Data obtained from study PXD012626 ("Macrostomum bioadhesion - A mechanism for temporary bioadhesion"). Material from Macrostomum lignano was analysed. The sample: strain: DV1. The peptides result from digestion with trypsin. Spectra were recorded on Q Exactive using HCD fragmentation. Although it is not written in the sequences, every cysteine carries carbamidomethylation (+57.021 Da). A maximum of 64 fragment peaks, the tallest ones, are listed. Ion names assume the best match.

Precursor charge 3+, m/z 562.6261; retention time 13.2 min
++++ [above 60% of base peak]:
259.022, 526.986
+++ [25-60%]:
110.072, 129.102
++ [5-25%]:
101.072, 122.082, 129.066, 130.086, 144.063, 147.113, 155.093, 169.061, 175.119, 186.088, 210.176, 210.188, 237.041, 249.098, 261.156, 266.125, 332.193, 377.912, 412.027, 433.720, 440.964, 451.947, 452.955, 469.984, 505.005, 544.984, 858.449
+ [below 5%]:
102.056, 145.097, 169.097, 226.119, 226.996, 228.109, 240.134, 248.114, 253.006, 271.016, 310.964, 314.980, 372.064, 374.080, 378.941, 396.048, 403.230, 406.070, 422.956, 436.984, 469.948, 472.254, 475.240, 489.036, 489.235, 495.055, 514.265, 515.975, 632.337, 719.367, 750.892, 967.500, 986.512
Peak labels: {"147.113": "y1", "261.156": "y2", "332.193": "y3", "403.230": "y4", "632.337": "y6", "719.367": "y7", "750.892": "y14^2+", "186.088": "b2", "967.500": "b9", "129.102": "y1-H2O", "130.086": "y1-NH3", "514.265": "y5-NH3", "169.061": "b2-NH3", "101.072": "imm(Q)", "102.056": "imm(E)"}
Match: GQKRPAEEASTQAANK - 0.90
PTMs: none; Calculated mass: 1684.8493 Da; Error: +4.3 ppm; Matched intensity: 18%; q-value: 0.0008; Stretches of unproven order: G1-Q2, K3-A9, T11-Q12